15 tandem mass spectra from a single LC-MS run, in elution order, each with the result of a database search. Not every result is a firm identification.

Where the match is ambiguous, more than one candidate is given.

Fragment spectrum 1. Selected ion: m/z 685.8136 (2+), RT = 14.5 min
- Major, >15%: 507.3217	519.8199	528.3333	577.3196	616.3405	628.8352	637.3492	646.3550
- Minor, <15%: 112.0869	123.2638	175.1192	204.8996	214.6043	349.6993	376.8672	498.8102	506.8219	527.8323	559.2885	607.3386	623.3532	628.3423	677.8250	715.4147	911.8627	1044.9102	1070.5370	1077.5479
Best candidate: unassigned

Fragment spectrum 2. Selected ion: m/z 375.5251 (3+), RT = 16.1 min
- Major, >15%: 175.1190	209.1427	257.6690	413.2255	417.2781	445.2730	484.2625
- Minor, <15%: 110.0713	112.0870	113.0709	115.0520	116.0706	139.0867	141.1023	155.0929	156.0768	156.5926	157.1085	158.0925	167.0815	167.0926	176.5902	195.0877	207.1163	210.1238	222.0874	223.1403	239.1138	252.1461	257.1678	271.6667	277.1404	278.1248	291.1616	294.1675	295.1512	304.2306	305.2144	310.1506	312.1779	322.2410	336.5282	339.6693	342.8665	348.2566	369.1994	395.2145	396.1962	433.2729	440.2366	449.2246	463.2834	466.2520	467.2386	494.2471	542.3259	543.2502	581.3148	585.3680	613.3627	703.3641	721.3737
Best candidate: [TMTpro]-AS[Phospho]PATHR with an M+1 precursor (0.85)
Matched peaks: 175.1190 [y1], 312.1779 [y2], 156.5926 [y2^2], 413.2255 [y3], 207.1163 [y3^2], 484.2625 [y4], 581.3148 [y5], 291.1616 [y5^2], 543.2502 [b2], 157.1085 [y1-H2O], 158.0925 [y1-NH3], 294.1675 [y2-H2O], 295.1512 [y2-NH3], 395.2145 [y3-H2O], 396.1962 [y3-NH3], 466.2520 [y4-H2O], 467.2386 [y4-NH3], 445.2730 [b2-H3PO4], 542.3259 [b3-H3PO4], 613.3627 [b4-H3PO4], 348.2566 [a1], 239.1138 [TH internal], 310.1506 [ATH internal], 110.0713 [H immonium], 112.0870 [R-NH3 immonium], 305.2144 [intact tag]

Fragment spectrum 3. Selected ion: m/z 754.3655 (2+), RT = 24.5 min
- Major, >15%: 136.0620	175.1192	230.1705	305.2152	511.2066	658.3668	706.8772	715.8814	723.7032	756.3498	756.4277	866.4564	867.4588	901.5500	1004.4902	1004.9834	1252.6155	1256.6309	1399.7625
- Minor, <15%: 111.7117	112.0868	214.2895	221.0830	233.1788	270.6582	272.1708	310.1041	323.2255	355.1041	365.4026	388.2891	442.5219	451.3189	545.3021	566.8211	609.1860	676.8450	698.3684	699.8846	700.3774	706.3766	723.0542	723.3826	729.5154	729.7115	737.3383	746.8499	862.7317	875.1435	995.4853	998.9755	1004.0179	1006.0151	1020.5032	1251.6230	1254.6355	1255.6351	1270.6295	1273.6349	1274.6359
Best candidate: unidentified

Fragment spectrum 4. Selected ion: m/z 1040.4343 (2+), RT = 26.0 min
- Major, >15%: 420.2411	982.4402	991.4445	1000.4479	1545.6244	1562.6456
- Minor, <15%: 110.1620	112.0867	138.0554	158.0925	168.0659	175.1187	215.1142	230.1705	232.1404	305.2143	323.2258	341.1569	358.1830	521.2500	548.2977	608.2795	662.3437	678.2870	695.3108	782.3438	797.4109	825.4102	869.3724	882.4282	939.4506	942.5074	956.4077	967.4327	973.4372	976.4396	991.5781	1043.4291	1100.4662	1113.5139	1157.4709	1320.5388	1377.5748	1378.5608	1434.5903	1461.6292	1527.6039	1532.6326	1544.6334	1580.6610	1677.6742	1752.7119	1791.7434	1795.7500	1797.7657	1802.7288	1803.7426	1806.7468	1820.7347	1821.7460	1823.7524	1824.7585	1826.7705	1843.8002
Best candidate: none found

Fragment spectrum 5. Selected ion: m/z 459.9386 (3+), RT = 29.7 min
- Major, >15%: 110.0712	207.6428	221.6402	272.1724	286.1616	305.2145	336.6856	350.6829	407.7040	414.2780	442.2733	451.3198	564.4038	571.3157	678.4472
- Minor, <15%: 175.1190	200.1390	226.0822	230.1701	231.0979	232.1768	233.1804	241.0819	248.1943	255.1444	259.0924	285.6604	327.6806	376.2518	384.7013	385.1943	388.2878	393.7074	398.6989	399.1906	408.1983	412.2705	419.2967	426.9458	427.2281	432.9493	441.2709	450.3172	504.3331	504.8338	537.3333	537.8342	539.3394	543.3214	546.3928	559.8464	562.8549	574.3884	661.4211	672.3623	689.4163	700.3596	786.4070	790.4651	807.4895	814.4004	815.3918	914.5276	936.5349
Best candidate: no peptide assigned

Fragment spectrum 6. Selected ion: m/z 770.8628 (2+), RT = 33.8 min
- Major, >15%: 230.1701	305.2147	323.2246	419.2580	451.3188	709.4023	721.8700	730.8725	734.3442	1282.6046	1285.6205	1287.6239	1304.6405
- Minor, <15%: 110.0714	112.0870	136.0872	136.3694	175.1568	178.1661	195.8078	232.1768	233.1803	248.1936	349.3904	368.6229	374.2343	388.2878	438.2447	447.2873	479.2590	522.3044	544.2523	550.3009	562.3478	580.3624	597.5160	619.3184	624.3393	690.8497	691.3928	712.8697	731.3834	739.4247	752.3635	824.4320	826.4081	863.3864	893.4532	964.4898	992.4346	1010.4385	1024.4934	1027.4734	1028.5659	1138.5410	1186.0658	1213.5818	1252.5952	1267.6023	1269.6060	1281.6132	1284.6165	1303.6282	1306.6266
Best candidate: [TMTpro]-NMS[Phospho]DEEK[TMTpro] (0.95)
Matched peaks: 451.3188 [y1], 580.3624 [y2], 709.4023 [y3], 824.4320 [y4], 419.2580 [b1], 550.3009 [b2], 562.3478 [y2-H2O], 691.3928 [y3-H2O], 893.4532 [y5-H3PO4], 1024.4934 [y6-H3PO4], 619.3184 [b3-H3PO4], 734.3442 [b4-H3PO4], 863.3864 [b5-H3PO4], 992.4346 [b6-H3PO4], 522.3044 [a2], 721.8700 [precursor-H3PO4^2], 305.2147 [intact tag]

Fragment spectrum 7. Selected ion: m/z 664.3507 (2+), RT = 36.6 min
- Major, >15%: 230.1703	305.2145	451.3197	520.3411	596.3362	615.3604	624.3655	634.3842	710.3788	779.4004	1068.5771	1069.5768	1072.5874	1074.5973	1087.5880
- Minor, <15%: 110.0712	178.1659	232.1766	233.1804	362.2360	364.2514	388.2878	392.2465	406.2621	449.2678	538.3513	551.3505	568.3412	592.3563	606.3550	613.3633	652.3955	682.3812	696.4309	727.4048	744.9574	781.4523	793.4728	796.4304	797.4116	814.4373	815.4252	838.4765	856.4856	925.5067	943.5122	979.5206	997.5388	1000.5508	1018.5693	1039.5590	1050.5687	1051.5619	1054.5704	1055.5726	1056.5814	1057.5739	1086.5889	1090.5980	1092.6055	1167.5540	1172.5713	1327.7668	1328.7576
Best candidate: unknown

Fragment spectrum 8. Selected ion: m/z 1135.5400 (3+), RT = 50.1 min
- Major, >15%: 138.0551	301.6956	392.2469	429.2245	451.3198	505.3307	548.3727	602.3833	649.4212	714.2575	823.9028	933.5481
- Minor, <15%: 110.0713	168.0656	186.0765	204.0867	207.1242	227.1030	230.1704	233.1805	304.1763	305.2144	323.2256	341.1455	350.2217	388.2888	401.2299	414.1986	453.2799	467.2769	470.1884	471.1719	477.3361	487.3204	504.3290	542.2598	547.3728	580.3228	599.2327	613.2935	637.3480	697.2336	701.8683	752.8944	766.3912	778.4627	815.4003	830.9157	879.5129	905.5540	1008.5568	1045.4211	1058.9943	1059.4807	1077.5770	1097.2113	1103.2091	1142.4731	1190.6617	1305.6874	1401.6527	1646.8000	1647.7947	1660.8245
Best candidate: unassigned

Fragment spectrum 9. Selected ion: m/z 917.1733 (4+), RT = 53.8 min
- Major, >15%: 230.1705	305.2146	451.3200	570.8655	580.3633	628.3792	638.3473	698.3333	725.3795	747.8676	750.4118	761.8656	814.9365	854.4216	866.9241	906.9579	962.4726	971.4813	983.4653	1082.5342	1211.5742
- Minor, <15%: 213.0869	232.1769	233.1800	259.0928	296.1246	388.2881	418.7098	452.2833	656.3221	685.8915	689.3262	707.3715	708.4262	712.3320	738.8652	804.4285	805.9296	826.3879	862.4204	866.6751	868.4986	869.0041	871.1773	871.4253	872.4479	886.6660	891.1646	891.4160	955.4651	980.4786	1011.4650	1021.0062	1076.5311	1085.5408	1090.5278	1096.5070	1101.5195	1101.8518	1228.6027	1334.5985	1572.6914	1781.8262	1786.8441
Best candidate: no reliable match

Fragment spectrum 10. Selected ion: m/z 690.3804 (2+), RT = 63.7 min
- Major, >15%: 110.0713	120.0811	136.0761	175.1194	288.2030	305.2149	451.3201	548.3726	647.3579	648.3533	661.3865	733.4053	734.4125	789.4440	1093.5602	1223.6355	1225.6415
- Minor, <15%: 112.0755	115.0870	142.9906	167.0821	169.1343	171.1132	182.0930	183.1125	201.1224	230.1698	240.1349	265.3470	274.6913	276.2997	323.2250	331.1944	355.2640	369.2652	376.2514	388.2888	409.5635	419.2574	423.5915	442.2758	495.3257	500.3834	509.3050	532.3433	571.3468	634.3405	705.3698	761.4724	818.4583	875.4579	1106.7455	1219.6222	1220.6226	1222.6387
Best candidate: [TMTpro]-AEIDMLDIR (0.70)
Matched peaks: 175.1194 [y1], 288.2030 [y2], 647.3579 [y5], 875.4579 [y7], 376.2514 [b1], 733.4053 [b4], 305.2149 [intact tag]

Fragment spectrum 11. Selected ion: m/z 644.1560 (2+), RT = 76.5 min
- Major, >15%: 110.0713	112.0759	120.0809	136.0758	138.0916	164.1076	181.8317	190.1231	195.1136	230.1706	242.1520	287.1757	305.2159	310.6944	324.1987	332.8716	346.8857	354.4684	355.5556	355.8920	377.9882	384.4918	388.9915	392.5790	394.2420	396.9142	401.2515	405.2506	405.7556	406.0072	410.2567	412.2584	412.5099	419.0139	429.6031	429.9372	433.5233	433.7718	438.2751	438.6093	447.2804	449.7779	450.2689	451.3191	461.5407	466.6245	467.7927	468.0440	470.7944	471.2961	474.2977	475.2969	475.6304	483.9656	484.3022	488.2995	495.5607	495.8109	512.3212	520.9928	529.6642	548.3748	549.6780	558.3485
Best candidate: unknown

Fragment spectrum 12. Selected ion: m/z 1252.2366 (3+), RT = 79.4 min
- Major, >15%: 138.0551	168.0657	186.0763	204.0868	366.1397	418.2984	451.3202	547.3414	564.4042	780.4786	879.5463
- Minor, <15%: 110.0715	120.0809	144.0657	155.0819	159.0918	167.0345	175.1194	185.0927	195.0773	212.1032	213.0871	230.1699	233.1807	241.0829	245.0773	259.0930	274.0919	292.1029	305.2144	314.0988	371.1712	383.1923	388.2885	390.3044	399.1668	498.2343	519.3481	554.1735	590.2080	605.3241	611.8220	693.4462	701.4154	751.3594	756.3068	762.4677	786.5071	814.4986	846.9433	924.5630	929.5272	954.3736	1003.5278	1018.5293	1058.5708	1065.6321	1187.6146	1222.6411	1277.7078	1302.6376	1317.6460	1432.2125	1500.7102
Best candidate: not identified

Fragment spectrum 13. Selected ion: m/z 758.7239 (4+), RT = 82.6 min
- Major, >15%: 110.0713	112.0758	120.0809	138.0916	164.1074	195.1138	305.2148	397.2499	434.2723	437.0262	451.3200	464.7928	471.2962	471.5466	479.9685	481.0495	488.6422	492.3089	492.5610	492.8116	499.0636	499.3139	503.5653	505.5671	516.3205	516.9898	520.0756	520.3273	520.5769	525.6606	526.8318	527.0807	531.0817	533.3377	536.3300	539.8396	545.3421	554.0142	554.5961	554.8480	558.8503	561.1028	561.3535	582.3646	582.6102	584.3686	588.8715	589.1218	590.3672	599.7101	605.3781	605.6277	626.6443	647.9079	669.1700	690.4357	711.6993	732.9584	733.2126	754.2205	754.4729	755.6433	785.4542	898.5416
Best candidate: unassigned

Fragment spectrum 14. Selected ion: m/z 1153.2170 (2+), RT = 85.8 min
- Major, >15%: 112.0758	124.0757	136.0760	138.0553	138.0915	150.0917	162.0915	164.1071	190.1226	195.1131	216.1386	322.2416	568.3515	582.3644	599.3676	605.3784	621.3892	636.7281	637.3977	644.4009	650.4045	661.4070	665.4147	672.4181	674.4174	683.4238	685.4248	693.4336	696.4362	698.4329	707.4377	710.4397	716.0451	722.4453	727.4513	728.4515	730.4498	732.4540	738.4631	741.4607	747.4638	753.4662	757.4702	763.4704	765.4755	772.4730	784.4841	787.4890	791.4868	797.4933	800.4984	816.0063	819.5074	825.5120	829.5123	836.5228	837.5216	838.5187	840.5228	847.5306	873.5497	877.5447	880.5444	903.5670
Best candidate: no reliable match

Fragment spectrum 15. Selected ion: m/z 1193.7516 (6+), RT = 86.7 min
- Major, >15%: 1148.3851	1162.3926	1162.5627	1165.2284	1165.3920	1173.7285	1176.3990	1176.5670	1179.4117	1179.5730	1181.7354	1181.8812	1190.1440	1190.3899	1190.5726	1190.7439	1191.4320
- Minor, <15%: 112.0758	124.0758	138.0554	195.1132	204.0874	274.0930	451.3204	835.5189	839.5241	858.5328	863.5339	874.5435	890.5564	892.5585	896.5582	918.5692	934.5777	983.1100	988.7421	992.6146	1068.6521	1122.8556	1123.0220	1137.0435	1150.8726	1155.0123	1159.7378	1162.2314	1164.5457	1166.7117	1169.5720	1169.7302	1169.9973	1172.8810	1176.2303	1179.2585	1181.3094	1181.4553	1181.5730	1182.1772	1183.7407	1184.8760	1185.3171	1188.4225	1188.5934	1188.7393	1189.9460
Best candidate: unknown

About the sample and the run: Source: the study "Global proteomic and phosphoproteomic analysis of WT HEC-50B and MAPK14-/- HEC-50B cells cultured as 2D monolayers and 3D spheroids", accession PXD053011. Sampled organism(s): Homo sapiens. The study asks how 3D spheroid culture, which mimics malignant peritoneal effusion, changes the proteome and phosphoproteome of high grade endometrial carcinoma cells, and whether the kinase MAPK14 (p38a) is needed for these changes. Wild type and MAPK14 knockout HEC-50B cells were grown as 2D monolayers or 3D spheroids for 12 days in biological triplicate, then TMTpro 16plex labelled and pooled. These runs are the phosphopeptide-enriched fractions of the pooled plex. Conditions of this sample: strain: HEC-50B; material: cells; time: 12 days culture; extract: phosphopeptides (Fe-NTA enrichment); mixed conditions: wild type and MAPK14 knockout, 2D monolayer and 3D spheroid; fraction: 4. Enzyme: trypsin. For these measurements the instrument was Orbitrap Exploris 480 and fragmentation was done by HCD.